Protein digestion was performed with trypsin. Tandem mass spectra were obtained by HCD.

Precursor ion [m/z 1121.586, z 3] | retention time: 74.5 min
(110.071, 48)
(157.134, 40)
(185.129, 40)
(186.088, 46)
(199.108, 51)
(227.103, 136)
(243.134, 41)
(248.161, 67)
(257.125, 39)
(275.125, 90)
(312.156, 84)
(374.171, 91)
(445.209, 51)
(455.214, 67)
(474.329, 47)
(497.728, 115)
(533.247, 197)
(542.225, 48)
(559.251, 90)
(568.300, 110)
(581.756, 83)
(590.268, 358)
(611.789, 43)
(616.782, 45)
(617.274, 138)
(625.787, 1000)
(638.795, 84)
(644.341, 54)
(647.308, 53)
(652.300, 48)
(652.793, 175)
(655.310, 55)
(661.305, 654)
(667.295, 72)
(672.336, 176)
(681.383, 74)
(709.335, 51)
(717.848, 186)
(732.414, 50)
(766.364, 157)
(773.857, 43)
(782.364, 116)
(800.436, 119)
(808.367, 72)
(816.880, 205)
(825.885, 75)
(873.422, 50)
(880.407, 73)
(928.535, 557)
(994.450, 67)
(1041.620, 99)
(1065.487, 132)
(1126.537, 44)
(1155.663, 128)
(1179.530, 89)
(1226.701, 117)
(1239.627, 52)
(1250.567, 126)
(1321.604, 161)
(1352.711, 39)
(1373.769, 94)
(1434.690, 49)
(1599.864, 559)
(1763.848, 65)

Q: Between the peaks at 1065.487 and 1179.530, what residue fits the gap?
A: Observed difference: 114.043. Matching residue: asparagine (N). Residue mass: 114.043.

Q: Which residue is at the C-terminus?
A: K = lysine.

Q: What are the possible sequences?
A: HHQTYVNNANAALESLPEFANLPVEELITK - probable

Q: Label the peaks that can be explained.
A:
mz,ion
248.161,y2
474.329,y4
732.414,y6
928.535,y8
1041.620,y9
1155.663,y10
1226.701,y11
1373.769,y12
1599.864,y14
800.436,y14++
275.125,b2
667.295,b5
766.364,b6
880.407,b7
994.450,b8
497.728,b8++
1065.487,b9
533.247,b9++
1179.530,b10
590.268,b10++
1250.567,b11
625.787,b11++
1321.604,b12
661.305,b12++
1434.690,b13
717.848,b13++
782.364,b14++
825.885,b15++
1763.848,b16
581.756,b10-NH3++
616.782,b11-H2O++
617.274,b11-NH3++
652.300,b12-H2O++
652.793,b12-NH3++
709.335,b13-NH3++
773.857,b14-NH3++
816.880,b15-H2O++
873.422,b16-H2O++
157.134,int. AL-CO
185.129,int. AL
186.088,int. NA
199.108,int. PE-CO
227.103,int. PE
243.134,int. LE
257.125,int. ANA
374.171,int. PEF
445.209,int. PEFA
455.214,int. PVEE
559.251,int. PEFAN
568.300,int. PVEEL
672.336,int. PEFANL
681.383,int. PVEELI
110.071,immonium H

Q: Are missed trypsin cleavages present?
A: The peptide contains none.